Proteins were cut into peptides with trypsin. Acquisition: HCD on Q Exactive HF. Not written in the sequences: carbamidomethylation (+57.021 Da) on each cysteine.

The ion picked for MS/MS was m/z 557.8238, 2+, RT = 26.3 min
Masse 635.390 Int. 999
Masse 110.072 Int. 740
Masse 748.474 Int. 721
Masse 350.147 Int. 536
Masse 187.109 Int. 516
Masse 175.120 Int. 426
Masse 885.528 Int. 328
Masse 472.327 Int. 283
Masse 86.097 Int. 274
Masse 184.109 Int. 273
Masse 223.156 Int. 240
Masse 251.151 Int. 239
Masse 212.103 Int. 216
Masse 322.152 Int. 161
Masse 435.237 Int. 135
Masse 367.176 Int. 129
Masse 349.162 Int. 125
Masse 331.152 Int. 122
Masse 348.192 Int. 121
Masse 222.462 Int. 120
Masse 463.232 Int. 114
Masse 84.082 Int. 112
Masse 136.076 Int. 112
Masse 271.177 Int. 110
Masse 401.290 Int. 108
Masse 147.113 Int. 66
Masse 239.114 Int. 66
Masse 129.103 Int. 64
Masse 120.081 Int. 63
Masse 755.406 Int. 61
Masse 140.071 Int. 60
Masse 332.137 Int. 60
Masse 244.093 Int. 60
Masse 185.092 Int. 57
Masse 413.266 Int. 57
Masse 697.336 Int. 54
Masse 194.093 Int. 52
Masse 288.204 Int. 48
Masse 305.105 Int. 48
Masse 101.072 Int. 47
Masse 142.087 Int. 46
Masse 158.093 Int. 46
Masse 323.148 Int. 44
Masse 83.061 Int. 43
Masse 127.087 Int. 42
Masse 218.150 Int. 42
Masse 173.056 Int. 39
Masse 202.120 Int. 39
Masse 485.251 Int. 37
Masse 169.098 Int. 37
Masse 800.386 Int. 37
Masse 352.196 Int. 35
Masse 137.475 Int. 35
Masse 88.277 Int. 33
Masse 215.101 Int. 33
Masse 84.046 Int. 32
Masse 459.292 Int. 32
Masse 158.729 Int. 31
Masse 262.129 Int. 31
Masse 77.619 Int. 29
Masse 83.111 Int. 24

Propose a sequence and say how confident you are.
{"QTHLYALLR": "near certain, 99%"}

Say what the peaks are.
y1 (175.120), y2 (288.204), y3 (401.290), y4 (472.327), y5 (635.390), y6 (748.474), y7 (885.528), b3 (367.176), y1-NH3 (158.093), y2-NH3 (271.177), b2-H2O (212.103), b3-H2O (349.162), b3-NH3 (350.147), b4-NH3 (463.232), b6-NH3 (697.336), a1 (101.072), a2 (202.120), int HL-CO (223.156), int TH (239.114), int HL (251.151), int LYA (348.192), int HLYA (485.251), Q-NH3 immonium (84.046), L/I immonium (86.097), H immonium (110.072), Y immonium (136.076)

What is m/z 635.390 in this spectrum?
Peak at m/z 635.390, assigned y5: the last 5 residues (YALLR), charge 1+.

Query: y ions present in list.
y1, y2, y3, y4, y5, y6 and y7.

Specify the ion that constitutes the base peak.
m/z: 635.390 | Ion: y5 | Description: the last 5 residues (YALLR), charge 1+